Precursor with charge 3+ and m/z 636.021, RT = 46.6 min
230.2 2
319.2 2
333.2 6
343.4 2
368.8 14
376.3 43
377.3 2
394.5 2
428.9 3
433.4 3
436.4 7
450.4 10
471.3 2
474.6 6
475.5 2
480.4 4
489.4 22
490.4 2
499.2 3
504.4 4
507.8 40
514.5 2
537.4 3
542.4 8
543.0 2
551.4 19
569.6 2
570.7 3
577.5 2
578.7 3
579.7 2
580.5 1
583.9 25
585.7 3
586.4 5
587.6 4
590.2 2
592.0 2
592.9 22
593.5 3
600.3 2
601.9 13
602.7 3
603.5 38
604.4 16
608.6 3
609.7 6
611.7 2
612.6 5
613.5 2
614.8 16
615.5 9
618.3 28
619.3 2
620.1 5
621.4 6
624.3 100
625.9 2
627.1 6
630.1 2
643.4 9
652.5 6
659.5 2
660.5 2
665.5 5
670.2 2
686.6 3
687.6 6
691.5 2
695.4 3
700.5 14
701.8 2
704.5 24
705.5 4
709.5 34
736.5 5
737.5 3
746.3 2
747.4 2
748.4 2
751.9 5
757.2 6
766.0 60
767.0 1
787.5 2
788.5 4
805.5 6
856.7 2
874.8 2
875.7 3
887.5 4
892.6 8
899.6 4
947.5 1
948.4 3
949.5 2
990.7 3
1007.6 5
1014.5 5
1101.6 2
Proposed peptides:
- [+229.1629]-IHGQAYDSTTNLK[+229.1629] | 0.99
Molecular formula: C78[13C]8H138N20[15N]2O26
Bond coverage: 11 of 12
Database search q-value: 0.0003
Neutral mass: 1905.041 Da
Fragment ions:
ion	m/z
b5^2	368.8
y1	376.3
y1 iso1	377.3
b6^2	450.4
b2	480.4
y2	489.4
y2 iso1	490.4
y7^2	504.4
b7^2	507.8
b3	537.4
b8^2	551.4
b9-H2O^2	592.9
b9^2	601.9
y3	603.5
y3 iso1	604.4
y9^2	621.4
b10-H2O^2	643.4
b10^2	652.5
b4	665.5
b11-H2O^2	700.5
y4	704.5
y4 iso1	705.5
b11^2	709.5
b5	736.5
b5 iso1	737.5
b12^2	766.0
y5-NH3	788.5
y5	805.5
y6	892.6
b6	899.6
y7	1007.6
b7	1014.5
b8	1101.6

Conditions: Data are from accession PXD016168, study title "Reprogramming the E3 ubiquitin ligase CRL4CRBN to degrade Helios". The sample analysed here came from Homo sapiens. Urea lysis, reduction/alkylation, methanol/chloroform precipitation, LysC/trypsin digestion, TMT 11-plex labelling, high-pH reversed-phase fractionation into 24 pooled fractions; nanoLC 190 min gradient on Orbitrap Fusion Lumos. Sample conditions: run type: fraction series; strain: Jurkat; material: cells; health: T-cell acute lymphoblastic leukemia cell line; time: 4 hours; tmt channels: vehicle (DMSO) x3, ALV1 1 µM, ALV2 1 µM; fraction: 13. Cleaved with trypsin. Instrument = Orbitrap Fusion Lumos; fragmentation = CID. Fragments were measured at unit resolution, so match them within 0.5 m/z.